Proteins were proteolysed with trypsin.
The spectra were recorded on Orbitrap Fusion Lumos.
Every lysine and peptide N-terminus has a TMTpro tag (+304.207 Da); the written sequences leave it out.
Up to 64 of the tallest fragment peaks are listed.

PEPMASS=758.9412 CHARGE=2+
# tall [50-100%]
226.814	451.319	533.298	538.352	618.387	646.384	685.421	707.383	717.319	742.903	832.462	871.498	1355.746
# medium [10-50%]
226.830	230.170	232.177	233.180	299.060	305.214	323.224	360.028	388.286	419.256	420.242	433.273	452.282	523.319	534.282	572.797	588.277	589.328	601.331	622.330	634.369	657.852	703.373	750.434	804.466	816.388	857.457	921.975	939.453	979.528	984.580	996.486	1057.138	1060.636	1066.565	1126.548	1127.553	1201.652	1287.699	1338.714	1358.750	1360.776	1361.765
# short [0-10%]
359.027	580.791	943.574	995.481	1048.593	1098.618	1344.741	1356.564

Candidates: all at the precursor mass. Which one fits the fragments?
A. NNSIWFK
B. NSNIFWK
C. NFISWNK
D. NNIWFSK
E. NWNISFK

It's D: NNIWFSK.

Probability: 99%
Fragment ions:
  305.21 cleaved tag
  419.26 b1
  451.32 y1
  533.30 b2
  538.35 y2
  618.39 a3
  646.38 b3
  685.42 y3
  750.43 precursor-17^2
  804.47 a4
  832.46 b4
  871.50 y4
  979.53 b5
  984.58 y5
  1066.57 b6
  1098.62 y6